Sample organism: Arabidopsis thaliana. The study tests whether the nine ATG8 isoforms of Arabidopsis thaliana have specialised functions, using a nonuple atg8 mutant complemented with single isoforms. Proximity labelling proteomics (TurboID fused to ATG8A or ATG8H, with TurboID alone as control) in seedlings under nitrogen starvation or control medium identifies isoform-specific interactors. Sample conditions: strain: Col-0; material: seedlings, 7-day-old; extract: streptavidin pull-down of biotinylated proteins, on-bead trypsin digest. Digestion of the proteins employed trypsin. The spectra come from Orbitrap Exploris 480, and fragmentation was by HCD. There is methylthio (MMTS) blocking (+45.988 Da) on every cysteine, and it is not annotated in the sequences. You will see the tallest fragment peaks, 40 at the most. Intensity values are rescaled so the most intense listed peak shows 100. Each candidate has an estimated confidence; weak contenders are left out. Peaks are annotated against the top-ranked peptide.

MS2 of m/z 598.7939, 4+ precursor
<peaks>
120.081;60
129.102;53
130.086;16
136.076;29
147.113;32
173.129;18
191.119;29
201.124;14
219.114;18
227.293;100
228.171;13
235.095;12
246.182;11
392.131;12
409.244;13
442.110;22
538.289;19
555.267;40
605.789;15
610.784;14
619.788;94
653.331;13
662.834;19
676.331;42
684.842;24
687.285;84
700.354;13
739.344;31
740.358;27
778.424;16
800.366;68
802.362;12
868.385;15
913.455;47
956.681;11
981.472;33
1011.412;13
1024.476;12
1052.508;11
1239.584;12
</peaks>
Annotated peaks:
mz,ion
147.113,y1 +K
246.182,y2 +V
409.244,y3 +Y
538.289,y4 +E
687.285,y5 +C
800.366,y6 +L
913.455,y7 +L
228.171,b2 +VK
778.424,b7
555.267,b10^2+ +SED
619.788,b11^2+ +E
676.331,b12^2+ +L
740.358,b13^2+ +Q
129.102,y1-H2O
130.086,y1-NH3
610.784,b11-H2O^2+
173.129,internal-LS-CO
201.124,internal-LS
392.131,internal-LCE
442.110,internal-CEY
136.076,Y immonium
Proposed sequence: VKDGQHLSEDELQLLCEYVK
How sure: 0.99
Other candidates: none close
Modified residues: only the fixed ones
Monoisotopic mass: 2391.1450 Da
Share of listed intensity explained: 60%
Backbone bonds with an ion: 12 of 19
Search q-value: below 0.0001